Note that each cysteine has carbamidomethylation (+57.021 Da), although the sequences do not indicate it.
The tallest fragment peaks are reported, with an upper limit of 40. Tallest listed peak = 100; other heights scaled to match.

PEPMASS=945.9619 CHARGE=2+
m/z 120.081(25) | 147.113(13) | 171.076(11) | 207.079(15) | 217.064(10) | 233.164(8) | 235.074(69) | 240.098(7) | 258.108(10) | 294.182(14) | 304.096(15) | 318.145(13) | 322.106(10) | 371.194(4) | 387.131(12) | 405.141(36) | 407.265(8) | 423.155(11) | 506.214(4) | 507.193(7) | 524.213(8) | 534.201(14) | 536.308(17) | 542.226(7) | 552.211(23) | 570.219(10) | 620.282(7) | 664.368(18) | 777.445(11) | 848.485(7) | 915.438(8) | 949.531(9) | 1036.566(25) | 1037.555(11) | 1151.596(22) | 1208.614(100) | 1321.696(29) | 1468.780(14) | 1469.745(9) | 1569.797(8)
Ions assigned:
- y1, 147.113
- y2, 294.182
- y3, 407.265
- y4, 536.308
- y5, 664.368
- y6, 777.445
- y7, 848.485
- y8, 949.531
- y9, 1036.566
- y10, 1151.596
- y11, 1208.614
- y12, 1321.696
- y13, 1468.780
- y14, 1569.797
- b2, 235.074
- b3, 322.106
- b4, 423.155
- b5, 570.219
- b2-CH4SO, 171.076
- b2-H2O, 217.064
- b3-CH4SO, 258.108
- b3-H2O, 304.096
- b4-H2O, 405.141
- b5-H2O, 552.211
- a2, 207.079
- a5, 542.226
- internal IQE, 371.194
- immonium F, 120.081
Best hit: M[+15.9949]SSTFIGN[+0.9840]STAIQELFK (very high)
Modifications: oxidation on M1 and deamidation on N8 | Formula: C83H131N19O29S | Precursor error: +0.6 ppm | Share of listed intensity explained: 84% | Cleavages seen: 15 of 16 | Source protein: Tubulin beta-3 chain (Tubb3, Q9ERD7) | Protein's organism: Mus musculus | Precursor neutral mass: 1889.909 Da | Order not shown by the fragments: M1-S2

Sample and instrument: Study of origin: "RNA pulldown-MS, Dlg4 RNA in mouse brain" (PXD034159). The analysed material came from Mus musculus. Sample details: material: brain lysate; extract: RNA pulldown eluate (biotin elution). Protein cleavage by trypsin. Mass spectrometer: Q Exactive HF.